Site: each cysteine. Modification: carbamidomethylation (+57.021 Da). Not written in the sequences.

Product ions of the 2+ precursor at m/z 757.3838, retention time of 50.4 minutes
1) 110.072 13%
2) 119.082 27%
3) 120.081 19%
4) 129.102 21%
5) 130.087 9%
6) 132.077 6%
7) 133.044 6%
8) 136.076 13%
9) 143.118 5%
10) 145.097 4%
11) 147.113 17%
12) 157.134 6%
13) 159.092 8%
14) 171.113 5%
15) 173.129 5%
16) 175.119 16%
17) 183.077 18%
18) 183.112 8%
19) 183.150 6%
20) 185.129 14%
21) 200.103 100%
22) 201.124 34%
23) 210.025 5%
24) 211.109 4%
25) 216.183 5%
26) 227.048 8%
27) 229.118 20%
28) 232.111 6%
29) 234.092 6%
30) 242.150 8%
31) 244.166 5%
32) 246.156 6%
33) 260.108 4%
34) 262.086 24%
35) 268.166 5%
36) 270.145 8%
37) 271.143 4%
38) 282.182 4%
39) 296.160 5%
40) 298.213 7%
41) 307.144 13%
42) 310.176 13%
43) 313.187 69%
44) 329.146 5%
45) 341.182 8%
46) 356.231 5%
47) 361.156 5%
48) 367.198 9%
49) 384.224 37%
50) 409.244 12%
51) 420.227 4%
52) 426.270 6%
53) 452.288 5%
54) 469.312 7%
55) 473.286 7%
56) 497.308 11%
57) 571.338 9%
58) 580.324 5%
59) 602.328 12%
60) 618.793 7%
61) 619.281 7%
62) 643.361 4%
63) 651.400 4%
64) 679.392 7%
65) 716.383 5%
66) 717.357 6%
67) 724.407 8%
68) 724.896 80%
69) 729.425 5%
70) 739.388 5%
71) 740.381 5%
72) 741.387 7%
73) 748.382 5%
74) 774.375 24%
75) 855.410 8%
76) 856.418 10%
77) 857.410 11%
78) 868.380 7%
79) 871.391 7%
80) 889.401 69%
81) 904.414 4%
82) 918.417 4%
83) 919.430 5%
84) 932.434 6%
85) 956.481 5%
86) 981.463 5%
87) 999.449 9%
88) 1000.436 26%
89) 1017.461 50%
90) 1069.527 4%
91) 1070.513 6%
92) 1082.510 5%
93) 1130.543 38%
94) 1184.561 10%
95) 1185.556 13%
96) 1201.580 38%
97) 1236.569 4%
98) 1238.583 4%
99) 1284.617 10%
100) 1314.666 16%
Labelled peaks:
| m/z | ion |
|---|---|
| 175.119 | y1 +R |
| 246.156 | y2 +A |
| 473.286 | y4 +NL |
| 602.328 | y5 +E |
| 717.357 | y6 +D |
| 774.375 | y7 +G |
| 889.401 | y8 +N(+0.98) |
| 1017.461 | y9 +Q |
| 1130.543 | y10 +L |
| 1201.580 | y11 +A |
| 1314.666 | y12 +L |
| 200.103 | b2 +AQ |
| 313.187 | b3 +L |
| 384.224 | b4 +A |
| 497.308 | b5 +L |
| 871.391 | y8-18 |
| 999.449 | y9-18 |
| 1000.436 | y9-17 |
| 1184.561 | y11-17 |
| 183.077 | b2-17 |
| 296.160 | b3-17 |
| 367.198 | b4-17 |
| 356.231 | a4 |
| 469.312 | a5 |
| 748.382 | p-18(2+) |
| 157.134 | internal LA-28 |
| 185.129 | internal LA |
| 242.150 | internal QL |
| 298.213 | internal LAL |
| 426.270 | internal QLAL |
| 1185.556 | y11-17 iso1 |
Interpretation: AQLALQN(+0.98)GDENLAR (prob. 99%)
PTMs: deamidation on N7
Calculated mass: 1512.7532 Da
Precursor error: -0.1 ppm
Matched intensity: 51%
Backbone bonds with an ion: 11 of 13
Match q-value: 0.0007
From protein: Probable membrane-associated 30 kDa protein, chloroplast (Esi_0211_0017, D7FR71)
Species: Ectocarpus siliculosus

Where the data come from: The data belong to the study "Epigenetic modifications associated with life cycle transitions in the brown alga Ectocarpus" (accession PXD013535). Sampled organism(s): Ectocarpus siliculosus. Sample conditions: strain: Ec32; material: histones from isolated nuclei; extract: acid-extracted histones, SDS-PAGE gel band, protease digest. Protease: trypsin. Instrument: Q Exactive HF-X; fragmentation: HCD.